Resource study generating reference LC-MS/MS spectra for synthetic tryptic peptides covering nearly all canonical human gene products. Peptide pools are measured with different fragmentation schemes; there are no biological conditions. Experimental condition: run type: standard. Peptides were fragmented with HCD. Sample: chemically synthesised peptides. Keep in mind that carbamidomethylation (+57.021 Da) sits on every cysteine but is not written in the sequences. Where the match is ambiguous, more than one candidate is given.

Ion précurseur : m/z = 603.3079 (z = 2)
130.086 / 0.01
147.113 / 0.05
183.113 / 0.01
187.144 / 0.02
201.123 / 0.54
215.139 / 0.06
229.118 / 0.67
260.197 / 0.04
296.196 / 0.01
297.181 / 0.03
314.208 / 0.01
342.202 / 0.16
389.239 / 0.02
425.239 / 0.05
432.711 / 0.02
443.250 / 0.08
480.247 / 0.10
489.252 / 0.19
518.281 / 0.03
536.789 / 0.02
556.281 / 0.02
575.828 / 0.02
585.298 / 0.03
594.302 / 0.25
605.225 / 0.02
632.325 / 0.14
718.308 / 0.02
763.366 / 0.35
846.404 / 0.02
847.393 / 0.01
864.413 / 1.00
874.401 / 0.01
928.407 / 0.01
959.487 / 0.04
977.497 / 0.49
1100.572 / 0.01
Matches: {"DLLTMNEELK": "high, 99%"}
Chemical formula: C51H88N12O19S
Calculated monoisotopic mass: 1204.6009 Da
Measured neutral mass: 1204.601 Da
Explained peaks: 864.413: y7, 229.118: b2, 201.123: a2, 977.497: y8, 763.366: y6, 594.302: precursor-H2O++, 489.252: y8++, 342.202: b3, 632.325: y5, 480.247: y8-H2O++, 443.250: b4, 215.139: LT internal, 147.113: y1, 425.239: b4-H2O, 260.197: y2, 959.487: y8-H2O, 518.281: y4, 536.789: y9-H2O++, 187.144: LT-CO internal, 432.711: y7++, 556.281: b5-H2O, 846.404: y7-H2O, 389.239: y3, 314.208: a3, 847.393: y7-NH3, 130.086: y1-NH3, 928.407: b8-H2O